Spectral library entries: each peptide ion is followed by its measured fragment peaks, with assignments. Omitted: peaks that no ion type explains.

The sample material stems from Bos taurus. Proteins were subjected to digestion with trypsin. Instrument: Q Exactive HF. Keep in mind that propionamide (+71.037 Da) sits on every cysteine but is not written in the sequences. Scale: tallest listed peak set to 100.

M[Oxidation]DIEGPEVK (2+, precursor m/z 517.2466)
72.081	34	imm(V)
84.044	11	imm(E-H2O)
84.081	20	imm(K-NH3)
86.097	100	imm(L/I)
88.039	10	imm(D)
102.055	6	imm(E)
129.102	32	y1-H2O
130.086	7	y1-NH3
147.113	19	y1
199.071	6	b2-CH4SO
246.180	12	y2
263.069	21	b2
284.124	6	internal EGP
312.153	9	b3-CH4SO
376.152	16	b3
472.274	5	y4
485.244	7	precursor-CH4SO++
529.300	21	y5
640.323	6	y6-H2O
658.335	20	y6
771.419	7	y7
Assignment confidence: 0.99

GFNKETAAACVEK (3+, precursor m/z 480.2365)
120.081	96	imm(F)
129.102	100	y1-H2O
130.086	38	y1-NH3
147.112	55	y1
177.101	96	a2
243.144	26	internal NK
258.145	26	y2-H2O
276.154	33	y2
375.223	30	y3
549.269	49	y4
576.276	19	b5
620.302	70	y5
677.324	24	b6
691.345	84	y6
748.357	25	b7
Assignment confidence: 0.99

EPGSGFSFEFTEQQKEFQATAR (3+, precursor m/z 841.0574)
175.119	18	y1
199.108	12	a2
209.093	29	b2-H2O
284.122	15	b3
353.145	23	b4-H2O
410.166	31	b5-H2O
418.240	16	y4
546.297	38	y5
557.234	17	b6-H2O
693.373	30	y6
718.854	22	y12++
792.396	54	y13++
798.047	19	y21+++
822.408	26	y7
847.915	14	y14-H2O++
848.397	12	y14-NH3++
856.918	33	y14++
930.449	55	y15++
950.490	29	y8
964.961	17	y16-H2O++
973.967	100	y16++
1047.516	34	y17++
1061.519	25	y9-NH3
1075.998	45	y18++
1078.555	24	y9
1148.041	22	y20++
1206.615	17	y10
1335.668	13	y11
1436.705	13	y12
Assignment confidence: 0.99

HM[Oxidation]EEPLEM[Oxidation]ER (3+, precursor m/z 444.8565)
102.055	25	imm(E)
110.071	17	imm(H)
158.093	6	y1-NH3
175.119	38	y1
221.104	8	b2-CH4SO
263.092	13	b4-H2O++
285.102	16	b2
304.160	8	y2
320.623	8	b5++
395.693	11	y6++
396.136	6	b3-H2O
414.142	18	b3
451.196	17	y3
479.187	7	b4-CH4SO
515.189	6	a4
516.241	55	y4-CH4SO
525.177	9	b4-H2O
543.186	100	b4
562.228	13	y4-H2O
580.238	61	y4
629.323	8	y5-CH4SO
640.241	12	b5
693.323	12	y5
Assignment confidence: 0.99

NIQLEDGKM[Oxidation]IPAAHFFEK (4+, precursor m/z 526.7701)
147.113	6	y1
200.140	40	a2
211.109	2	b2-NH3
228.135	6	b2
240.135	3	internal PAA
276.155	3	y2
423.226	3	y3
473.742	11	y8++
570.303	5	y4
626.319	3	y16+++
653.328	3	b17+++
707.352	4	y5
778.388	4	y6
818.384	3	y14++
841.422	100	b15++
849.427	4	y7
946.477	23	y8
Assignment confidence: 0.99

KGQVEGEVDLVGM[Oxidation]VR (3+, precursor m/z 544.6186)
175.119	30	y1
186.124	27	b2
201.123	16	internal VE-CO
229.119	11	internal VE
274.186	11	y2
414.246	43	y4-CH4SO
478.244	100	y4
513.315	26	y5-CH4SO
524.280	8	b5-H2O
577.312	54	y5
690.390	12	y6
728.354	39	b7
787.403	11	y7-H2O
805.424	21	y7
942.446	71	b9
1055.536	23	b10
Assignment confidence: 0.99